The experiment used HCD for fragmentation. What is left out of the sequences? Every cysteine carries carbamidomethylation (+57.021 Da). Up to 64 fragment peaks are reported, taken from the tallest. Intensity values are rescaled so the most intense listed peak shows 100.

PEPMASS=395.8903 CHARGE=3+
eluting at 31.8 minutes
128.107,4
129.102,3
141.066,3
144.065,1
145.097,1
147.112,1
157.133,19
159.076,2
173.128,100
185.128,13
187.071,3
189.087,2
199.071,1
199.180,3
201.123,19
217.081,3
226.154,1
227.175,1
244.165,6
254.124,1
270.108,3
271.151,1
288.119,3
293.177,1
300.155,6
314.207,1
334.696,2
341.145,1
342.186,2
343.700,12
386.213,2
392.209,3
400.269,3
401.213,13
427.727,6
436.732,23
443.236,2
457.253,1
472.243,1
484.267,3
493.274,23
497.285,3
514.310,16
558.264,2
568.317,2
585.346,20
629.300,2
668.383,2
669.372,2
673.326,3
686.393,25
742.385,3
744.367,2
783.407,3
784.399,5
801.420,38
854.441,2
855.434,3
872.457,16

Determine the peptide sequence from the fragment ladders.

The precursor has m/z 395.8903 and charge 3+, which gives a neutral mass of 1184.649 Da.

Reading the y ions from the C-terminus, with water plus a proton (19.018) as the start:
y1 147.112: +128.094 = K
y2 244.165: +97.053 = P
y3 400.269: +156.104 = R
y4 514.310: +114.041 = N
y5 585.346: +71.036 = A
y6 686.393: +101.047 = T
y7 801.420: +115.027 = D
y8 872.457: +71.037 = A
Final y -> MH+: 313.20 = a stretch of undetermined residues

Start at 1.007 (a proton) and follow the b series from the N-terminus:
b2 201.123: +200.116 = a mass that would fit L/I + S, or T + V
b3 314.207: +113.084 = L/I

Sequence with mass gaps: <200.116>LADTANRPK. Mass does not tell L from I, so L stands for either.

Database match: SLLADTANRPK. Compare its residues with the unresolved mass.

The gap of 200.116 is SL, calculated 200.116.
Its calculated mass is 1184.651 Da, and the precursor gives 1184.649.

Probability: 99%
Fragment matches: 173.128 = a2+, 801.420 = y7+, 686.393 = y6+, 436.732 = y8++, 493.274 = y9++, 585.346 = y5+, 201.123 = b2+, 157.133 = internal-LA-CO, 872.457 = y8+, 514.310 = y4+, 401.213 = y7++, 185.128 = internal-LA, 343.700 = y6++, 427.727 = y8-H2O++, 300.155 = internal-LAD, 244.165 = y2+, 784.399 = y7-NH3+, 187.071 = internal-AD, 199.180 = internal-LL-CO, 270.108 = internal-ADT-H2O, 783.407 = y7-H2O+, 400.269 = y3+, 288.119 = internal-ADT, 484.267 = y9-H2O++, 392.209 = y7-H2O++, 855.434 = y8-NH3+, 129.102 = y1-H2O+, 497.285 = y4-NH3+, 217.081 = internal-DT, 189.087 = internal-DT-CO, 159.076 = internal-AD-CO, 568.317 = y5-NH3+, 854.441 = y8-H2O+, 443.236 = internal-TANR, 669.372 = y6-NH3+, 334.696 = y6-H2O++, 342.186 = internal-ANR, 668.383 = y6-H2O+, 271.151 = internal-NR, 314.207 = b3+, 199.071 = internal-DT-H2O, 227.175 = internal-LL, 293.177 = y5++, 226.154 = y2-H2O+, 147.112 = y1+